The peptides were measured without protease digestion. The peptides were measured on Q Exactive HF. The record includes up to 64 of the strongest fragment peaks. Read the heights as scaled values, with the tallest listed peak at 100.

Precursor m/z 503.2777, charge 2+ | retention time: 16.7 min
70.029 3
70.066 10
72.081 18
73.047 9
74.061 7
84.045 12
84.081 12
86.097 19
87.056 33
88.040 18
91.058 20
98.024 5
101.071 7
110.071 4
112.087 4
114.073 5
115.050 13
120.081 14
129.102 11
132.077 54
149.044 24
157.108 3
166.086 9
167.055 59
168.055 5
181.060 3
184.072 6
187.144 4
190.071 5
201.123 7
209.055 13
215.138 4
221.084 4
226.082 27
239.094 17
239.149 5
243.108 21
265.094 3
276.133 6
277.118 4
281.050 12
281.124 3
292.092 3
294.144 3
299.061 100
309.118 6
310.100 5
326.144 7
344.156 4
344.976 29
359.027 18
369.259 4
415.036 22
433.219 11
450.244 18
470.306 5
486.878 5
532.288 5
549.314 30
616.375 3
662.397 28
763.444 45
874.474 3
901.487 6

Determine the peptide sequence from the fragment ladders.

Precursor m/z 503.2777 at 2+ works out to 1004.541 Da neutral mass.

From a start of water plus a proton (19.018), the y ions read from the C-terminal end:
y1 166.086: +147.068 = F
y2 294.144: +128.058 = Q
y3 450.244: +156.100 = R
y4 549.314: +99.070 = V
y5 662.397: +113.083 = L/I
y6 763.444: +101.047 = T
Beyond the last y ion, up to the whole peptide (MH+): 242.10 = a gap that could be N + Q

With a proton (1.007) as the starting point, the b ladder from the N-terminus reads:
b2 243.108: +242.101 = a gap that could be N + Q
b3 344.156: +101.048 = T

Putting the steps together: (242.101 Da)TLVRQF. This is not a full sequence. Any L could be I.

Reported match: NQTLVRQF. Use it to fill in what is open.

NQ weighs 242.102, for the gap of 242.101.
Peptide mass: 1004.540 Da (calculated).

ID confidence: 0.99
Fragment annotation:
763.444	y6
87.056	a1
549.314	y4
662.397	y5
226.082	b2-NH3
243.108	b2
86.097	L/I immonium
72.081	V immonium
450.244	y3
120.081	F immonium
84.045	Q-NH3 immonium
433.219	y3-NH3
166.086	y1
326.144	b3-H2O
101.071	Q immonium
74.061	T immonium
276.133	y2-H2O
532.288	y4-NH3
470.306	internal TLVR
112.087	R-NH3 immonium
344.156	b3
277.118	y2-NH3
369.259	internal LVR
874.474	y7-NH3
294.144	y2